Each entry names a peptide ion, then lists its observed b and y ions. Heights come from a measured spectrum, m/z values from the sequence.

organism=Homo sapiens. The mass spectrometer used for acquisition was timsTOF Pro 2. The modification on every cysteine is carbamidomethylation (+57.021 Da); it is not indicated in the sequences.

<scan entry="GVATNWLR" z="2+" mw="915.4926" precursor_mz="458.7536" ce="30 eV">
<mz>760.410 742.388 689.373 629.304 588.325 474.282 288.203 228.134</mz>
<intensity>1000 167 646 180 460 495 192 300</intensity>
<assignment>"y6" "b7" "y5" "b6" "y4" "y3" "y2" "b3"</assignment>
</scan>

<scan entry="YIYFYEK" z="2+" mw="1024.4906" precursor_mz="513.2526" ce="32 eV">
<mz>862.435 750.350 749.350 587.286 586.287 440.218 439.219 277.155 276.155</mz>
<intensity>94 497 1000 100 300 119 213 81 140</intensity>
<assignment>"y6" "b5" "y5" "b4" "y4" "b3" "y3" "b2" "y2"</assignment>
</scan>

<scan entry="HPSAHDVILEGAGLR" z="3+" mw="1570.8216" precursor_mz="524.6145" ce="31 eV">
<mz>1179.648 1042.589 970.510 927.562 857.426 828.494 744.342 717.889 715.410 669.362 645.274 602.326 590.328 578.791 550.280 530.247 485.759 473.283 464.285 429.217 416.262 393.188 372.675 345.224 323.141 301.666 265.627 235.119</mz>
<intensity>133 194 168 217 212 365 385 293 957 209 400 582 156 260 199 207 240 1000 23 232 196 184 352 92 505 23 311 125</intensity>
<assignment>"y11" "y10" "b9" "y9" "b8" "y8" "b7" "y14^2" "y7" "y13^2" "b6" "y6" "y11^2" "b11^2" "b10^2" "b5" "b9^2" "y5" "y9^2" "b8^2" "y4" "b4" "b7^2" "y3" "b6^2" "y6^2" "b5^2" "b2"</assignment>
</scan>

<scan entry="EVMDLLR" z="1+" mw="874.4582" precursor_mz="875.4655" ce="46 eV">
<mz>701.354 647.354 588.270 516.314 475.186 360.159 288.203</mz>
<intensity>265 1000 261 362 455 451 616</intensity>
<assignment>"b6" "y5" "b5" "y4" "b4" "b3" "y2"</assignment>
</scan>

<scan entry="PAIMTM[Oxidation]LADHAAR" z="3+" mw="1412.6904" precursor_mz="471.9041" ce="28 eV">
<mz>1132.524 1001.483 960.453 900.436 753.400 640.316 623.308 569.279 566.766 514.269 501.245 454.252 450.721</mz>
<intensity>151 381 576 489 1000 611 792 338 705 144 676 590 834</intensity>
<assignment>"y10" "y9" "b9" "y8" "y7" "y6" "y11^2" "y5" "y10^2" "b5" "y9^2" "y4" "y8^2"</assignment>
</scan>

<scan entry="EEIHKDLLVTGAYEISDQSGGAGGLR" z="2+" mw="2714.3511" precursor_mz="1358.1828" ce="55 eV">
<mz>1537.724 1178.642 1117.560 978.525 802.417 674.358 637.330 509.235</mz>
<intensity>84 626 206 84 776 1000 477 664</intensity>
<assignment>"y16" "b10" "y12" "b8" "y9" "y8" "b5" "b4"</assignment>
</scan>